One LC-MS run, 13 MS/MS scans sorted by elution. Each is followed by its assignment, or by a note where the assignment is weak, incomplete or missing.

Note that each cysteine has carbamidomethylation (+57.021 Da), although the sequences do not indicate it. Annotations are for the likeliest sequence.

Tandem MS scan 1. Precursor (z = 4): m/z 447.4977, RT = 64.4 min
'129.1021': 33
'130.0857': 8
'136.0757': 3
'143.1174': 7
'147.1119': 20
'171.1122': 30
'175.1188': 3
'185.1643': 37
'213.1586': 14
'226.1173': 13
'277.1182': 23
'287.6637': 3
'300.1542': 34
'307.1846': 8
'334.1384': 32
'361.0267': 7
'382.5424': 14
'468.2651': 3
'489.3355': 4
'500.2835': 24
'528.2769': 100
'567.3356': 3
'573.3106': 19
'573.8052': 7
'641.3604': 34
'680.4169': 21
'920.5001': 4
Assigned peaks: y1 (147.1119) | y4 (489.3355) | y8 (920.5001) | y10++ (573.3106) | y10+++ (382.5424) | b4 (528.2769) | b5 (641.3604) | y1-H2O (129.1021) | y1-NH3 (130.0857) | a4 (500.2835)
Call: LREEIPQTNSETKIK selected as M+1 (highly likely)
Matched intensity: 51%

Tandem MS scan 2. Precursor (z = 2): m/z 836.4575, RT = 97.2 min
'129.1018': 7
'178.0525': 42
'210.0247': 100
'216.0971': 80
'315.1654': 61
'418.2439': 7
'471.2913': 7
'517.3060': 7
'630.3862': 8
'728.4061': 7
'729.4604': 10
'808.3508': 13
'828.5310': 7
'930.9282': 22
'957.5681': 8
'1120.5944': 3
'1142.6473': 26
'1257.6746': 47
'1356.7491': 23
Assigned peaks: y3 (418.2439) | y4 (517.3060) | y5 (630.3862) | y6 (729.4604) | y7 (828.5310) | y8 (957.5681) | y10 (1142.6473) | y11 (1257.6746) | y12 (1356.7491) | y13++ (728.4061) | b2 (216.0971) | b3 (315.1654) | y1-H2O (129.1018)
Call: TNVVDGQEVVIVRDK selected as M+1 (almost certain)
Matched intensity: 61%

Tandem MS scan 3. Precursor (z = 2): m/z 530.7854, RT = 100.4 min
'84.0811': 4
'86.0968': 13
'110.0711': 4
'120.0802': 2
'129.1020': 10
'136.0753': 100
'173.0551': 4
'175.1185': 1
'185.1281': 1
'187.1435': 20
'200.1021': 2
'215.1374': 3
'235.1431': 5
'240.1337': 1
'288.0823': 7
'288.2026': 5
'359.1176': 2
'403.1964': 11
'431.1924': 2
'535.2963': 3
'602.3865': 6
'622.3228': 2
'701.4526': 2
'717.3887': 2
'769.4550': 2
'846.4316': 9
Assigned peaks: y5 (602.3865) | y6 (701.4526) | b2 (173.0551) | b3 (288.0823) | b4 (359.1176) | y1-H2O (129.1020) | K-NH3 immonium (84.0811) | L/I immonium (86.0968)
Call: DGDAVIQTLK selected as M+1 (highly likely)
Matched intensity: 21%

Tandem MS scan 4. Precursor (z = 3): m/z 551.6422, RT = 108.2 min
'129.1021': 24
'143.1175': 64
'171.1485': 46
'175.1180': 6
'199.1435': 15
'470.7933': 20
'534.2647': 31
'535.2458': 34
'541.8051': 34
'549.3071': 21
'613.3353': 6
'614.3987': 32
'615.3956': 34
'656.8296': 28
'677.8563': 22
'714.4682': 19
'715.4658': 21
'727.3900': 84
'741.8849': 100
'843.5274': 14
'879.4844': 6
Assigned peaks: y1 (175.1180) | y10++ (549.3071) | y11++ (613.3353) | y12++ (677.8563) | y13++ (727.3900) | b2 (199.1435) | a2 (171.1485)
Call: VVVEQPAGLREEIGR selected as M+1 (highly likely)
Matched intensity: 30%

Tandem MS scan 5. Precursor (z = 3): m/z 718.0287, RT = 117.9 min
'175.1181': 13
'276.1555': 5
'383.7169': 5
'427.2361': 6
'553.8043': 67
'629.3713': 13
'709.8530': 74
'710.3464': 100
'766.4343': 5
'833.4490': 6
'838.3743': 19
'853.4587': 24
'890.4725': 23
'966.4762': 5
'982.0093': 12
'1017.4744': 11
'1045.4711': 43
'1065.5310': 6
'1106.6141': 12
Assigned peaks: y1 (175.1181) | y5 (629.3713) | y6 (766.4343) | y6++ (383.7169) | y7 (853.4587) | y7++ (427.2361) | y10 (1106.6141) | y10++ (553.8043) | y17++ (982.0093) | b9 (1045.4711) | a9 (1017.4744)
Call: GMCCLRPGIPGVSHNIQVR selected as M+1 (highly likely)
Matched intensity: 47%

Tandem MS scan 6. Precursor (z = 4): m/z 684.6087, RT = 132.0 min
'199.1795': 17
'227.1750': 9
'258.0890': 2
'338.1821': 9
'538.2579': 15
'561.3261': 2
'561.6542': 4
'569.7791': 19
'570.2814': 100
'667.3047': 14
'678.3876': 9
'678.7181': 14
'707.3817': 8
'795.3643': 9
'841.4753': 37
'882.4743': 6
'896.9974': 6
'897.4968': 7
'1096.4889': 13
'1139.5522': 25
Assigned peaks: y2 (338.1821) | y4 (538.2579) | y5 (667.3047) | y6 (795.3643) | y9 (1096.4889) | b2 (227.1750) | b17-NH3++ (897.4968) | a2 (199.1795)
Call: LLVQAHLDAKQPNPLTAEQEAEYR selected as M+1 (highly likely)
Matched intensity: 29%

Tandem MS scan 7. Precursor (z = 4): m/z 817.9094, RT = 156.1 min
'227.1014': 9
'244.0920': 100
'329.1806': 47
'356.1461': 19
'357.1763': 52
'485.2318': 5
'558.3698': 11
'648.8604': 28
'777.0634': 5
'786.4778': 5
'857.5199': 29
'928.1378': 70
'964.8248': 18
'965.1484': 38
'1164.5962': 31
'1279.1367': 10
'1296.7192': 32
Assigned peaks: y5 (558.3698) | y7 (786.4778) | y8 (857.5199) | y13 (1296.7192) | y13++ (648.8604) | y23++ (1164.5962) | y27+++ (928.1378) | b3 (244.0920) | b4 (357.1763) | b5 (485.2318) | a4 (329.1806) | int(PE) (227.1014) | int(PEE) (356.1461)
Call: DAGIQPEEVSYINAHGTSTPAGDVAEVAAIKR selected as M+2 (more likely than not) or DAGIQPEEVSYIN[Deamidated]AHGTSTPAGDVAEVAAIKR selected as M+1 (less likely)
The extra dalton could be deamidation or an isotope peak.

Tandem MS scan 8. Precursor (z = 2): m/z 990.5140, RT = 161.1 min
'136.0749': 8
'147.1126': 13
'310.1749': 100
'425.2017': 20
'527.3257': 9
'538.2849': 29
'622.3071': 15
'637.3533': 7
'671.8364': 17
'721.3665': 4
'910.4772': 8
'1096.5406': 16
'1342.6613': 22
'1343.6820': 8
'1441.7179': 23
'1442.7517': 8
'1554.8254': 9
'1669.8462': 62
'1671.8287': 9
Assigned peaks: y1 (147.1126) | y2 (310.1749) | y3 (425.2017) | y4 (538.2849) | y5 (637.3533) | b5 (527.3257) | b9 (910.4772) | b11 (1096.5406) | b12++ (622.3071) | b13 (1342.6613) | b13++ (671.8364) | b14 (1441.7179) | b14++ (721.3665) | b15 (1554.8254) | b16 (1669.8462) | Y immonium (136.0749)
Call: IGSLRPGNDADFVVLDYK selected as M+1 (almost certain)
Matched intensity: 94%

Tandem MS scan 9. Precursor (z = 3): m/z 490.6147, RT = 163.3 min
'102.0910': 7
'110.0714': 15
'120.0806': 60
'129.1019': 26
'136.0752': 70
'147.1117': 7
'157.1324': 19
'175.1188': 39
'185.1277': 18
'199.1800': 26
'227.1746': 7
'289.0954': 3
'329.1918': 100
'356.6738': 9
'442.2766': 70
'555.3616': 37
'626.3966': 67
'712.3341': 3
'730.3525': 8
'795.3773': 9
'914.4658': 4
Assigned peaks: y1 (175.1188) | y3 (329.1918) | y4 (442.2766) | y5 (555.3616) | y6 (626.3966) | b2 (227.1746) | b6 (730.3525) | b8 (914.4658) | a2 (199.1800) | int(LA-CO) (157.1324) | int(LA) (185.1277) | int(CQ) (289.0954)
Call: LLCQQSLALLGPR selected as M+1 (almost certain)
Matched intensity: 66%

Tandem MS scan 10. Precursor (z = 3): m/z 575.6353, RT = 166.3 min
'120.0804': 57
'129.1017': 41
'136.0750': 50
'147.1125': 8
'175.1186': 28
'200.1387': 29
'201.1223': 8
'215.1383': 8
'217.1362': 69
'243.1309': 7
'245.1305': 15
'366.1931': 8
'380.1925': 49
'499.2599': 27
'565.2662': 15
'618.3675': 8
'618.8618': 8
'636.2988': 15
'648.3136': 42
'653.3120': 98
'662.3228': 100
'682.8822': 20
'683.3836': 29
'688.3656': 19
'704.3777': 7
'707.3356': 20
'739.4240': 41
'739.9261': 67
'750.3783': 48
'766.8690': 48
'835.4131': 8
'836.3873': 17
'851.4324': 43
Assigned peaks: y1 (147.1125) | y6 (750.3783) | y7 (851.4324) | b5 (499.2599) | b6 (662.3228) | b7++ (380.1925) | y1-H2O (129.1017) | y5-NH3 (636.2988) | F immonium (120.0804) | Y immonium (136.0750)
Call: GRVGEYPITPDFMLK selected as M+2 (highly likely)
Matched intensity: 41%

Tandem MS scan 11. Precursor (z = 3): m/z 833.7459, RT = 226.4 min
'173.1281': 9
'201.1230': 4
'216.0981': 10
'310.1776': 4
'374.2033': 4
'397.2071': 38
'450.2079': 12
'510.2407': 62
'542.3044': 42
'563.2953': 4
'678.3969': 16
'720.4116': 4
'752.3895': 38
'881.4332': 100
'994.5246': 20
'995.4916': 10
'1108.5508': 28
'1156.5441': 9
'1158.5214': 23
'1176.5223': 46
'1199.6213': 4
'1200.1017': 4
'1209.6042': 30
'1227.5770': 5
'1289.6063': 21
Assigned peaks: y2 (310.1776) | y3 (397.2071) | y6 (752.3895) | y7 (881.4332) | y8 (994.5246) | y9 (1108.5508) | y10 (1209.6042) | b11 (1176.5223) | b12 (1289.6063) | b11-H2O (1158.5214) | int(IS-CO) (173.1281) | int(IS) (201.1230) | int(TN) (216.0981)
Call: SSGAFPHIESYITNIENQISYK selected as M+1 (highly likely)
Matched intensity: 68%

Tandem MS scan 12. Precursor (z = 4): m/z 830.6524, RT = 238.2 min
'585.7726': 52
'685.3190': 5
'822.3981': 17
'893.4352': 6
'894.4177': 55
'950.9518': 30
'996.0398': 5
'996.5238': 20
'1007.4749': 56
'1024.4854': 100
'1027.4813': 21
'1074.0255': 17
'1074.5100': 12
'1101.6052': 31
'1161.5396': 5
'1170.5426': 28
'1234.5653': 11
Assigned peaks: y9 (1024.4854) | y10 (1161.5396) | y12++ (685.3190) | y16++ (894.4177) | y17++ (950.9518) | y19++ (1074.0255) | b9 (822.3981) | b10 (893.4352) | b11 (1007.4749) | b12 (1170.5426)
Call: VPEEVGGPGANYVFLSSMIHAHADDLFQGMK selected as M+3 (highly likely)
Matched intensity: 68%

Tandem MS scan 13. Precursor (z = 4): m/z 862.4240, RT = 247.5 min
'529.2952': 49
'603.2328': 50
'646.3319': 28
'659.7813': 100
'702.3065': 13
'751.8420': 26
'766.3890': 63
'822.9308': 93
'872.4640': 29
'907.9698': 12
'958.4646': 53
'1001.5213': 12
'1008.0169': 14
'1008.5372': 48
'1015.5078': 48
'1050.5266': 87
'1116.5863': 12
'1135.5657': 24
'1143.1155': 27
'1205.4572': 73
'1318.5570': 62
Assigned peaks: y5 (529.2952) | y15++ (766.3890) | y16++ (822.9308) | y17++ (872.4640) | y18++ (907.9698) | y20++ (1008.0169) | b12 (1205.4572) | b12++ (603.2328) | b13 (1318.5570) | b13++ (659.7813) | b15++ (751.8420)
Call: YASASHESGDAELIAEAVLNAADSAVM[Oxidation]VKPDVAK selected as M+1 (highly likely)
Matched intensity: 62%

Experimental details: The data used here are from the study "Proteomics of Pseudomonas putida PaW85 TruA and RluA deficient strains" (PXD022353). The sample comes from Pseudomonas putida KT2440. Experimental condition: strain: PaW85 (KT2440 isogenic); material: whole cells; genotype: rluA deletion; medium: M9 glucose + casamino acids; time: mid-log phase. Protease used: trypsin. The instrument in this experiment was LTQ Orbitrap XL.